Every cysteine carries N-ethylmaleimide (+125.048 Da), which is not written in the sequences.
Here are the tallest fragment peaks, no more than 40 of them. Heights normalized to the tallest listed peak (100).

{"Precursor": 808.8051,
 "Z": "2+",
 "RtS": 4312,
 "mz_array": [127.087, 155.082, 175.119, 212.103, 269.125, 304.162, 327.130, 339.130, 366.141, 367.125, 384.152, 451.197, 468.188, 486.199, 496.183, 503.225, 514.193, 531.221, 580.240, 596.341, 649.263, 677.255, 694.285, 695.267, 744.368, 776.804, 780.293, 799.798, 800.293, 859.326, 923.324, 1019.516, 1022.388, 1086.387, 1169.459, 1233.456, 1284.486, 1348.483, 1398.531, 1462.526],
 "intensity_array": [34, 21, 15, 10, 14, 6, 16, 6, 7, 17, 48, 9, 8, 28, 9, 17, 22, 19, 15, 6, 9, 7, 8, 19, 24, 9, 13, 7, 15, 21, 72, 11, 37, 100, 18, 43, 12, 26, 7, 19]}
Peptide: GPNDFYCDEM(+15.99)ER - very high, 99%
Mods: oxidation on M10
Formula: C67H93N17O26S2
Calculated monoisotopic mass: 1615.5919 Da
Precursor error: +2.3 ppm
From protein: T-complex protein 1 subunit alpha (CCT1, P12613)
Protein positions: 382-393
Neutral mass: 1615.596 Da
Order taken from the database: none
Annotation: 127.087 a2 | 155.082 b2 | 175.119 y1 | 212.103 PN internal | 269.125 b3 | 304.162 y2 | 327.130 PND internal | 366.141 b4-H2O | 367.125 b4-NH3 | 384.152 b4 | 451.197 y3 | 503.225 a5 | 514.193 b5-NH3 | 531.221 b5 | 580.240 y4 | 677.255 b6-NH3 | 694.285 b6 | 695.267 y5 | 776.804 precursor-CH4SO 2+ | 780.293 y11 2+ | 799.798 precursor-H2O 2+ | 800.293 precursor-NH3 2+ | 859.326 y6-CH4SO | 923.324 y6 | 1022.388 y7-CH4SO | 1086.387 y7 | 1169.459 y8-CH4SO | 1233.456 y8 | 1284.486 y9-CH4SO | 1348.483 y9 | 1398.531 y10-CH4SO | 1462.526 y10

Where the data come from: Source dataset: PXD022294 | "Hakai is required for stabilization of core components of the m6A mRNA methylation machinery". Sample species: Drosophila melanogaster. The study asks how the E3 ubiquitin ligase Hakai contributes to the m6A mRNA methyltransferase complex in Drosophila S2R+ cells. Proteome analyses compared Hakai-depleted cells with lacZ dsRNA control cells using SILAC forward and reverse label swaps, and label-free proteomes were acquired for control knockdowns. Sample conditions: strain: S2R+; material: cells; silac mix: Hakai knockdown (heavy) vs lacZ control knockdown (light), forward. Enzymatic digestion was performed using trypsin. MS/MS on Q Exactive Plus, fragmentation by HCD.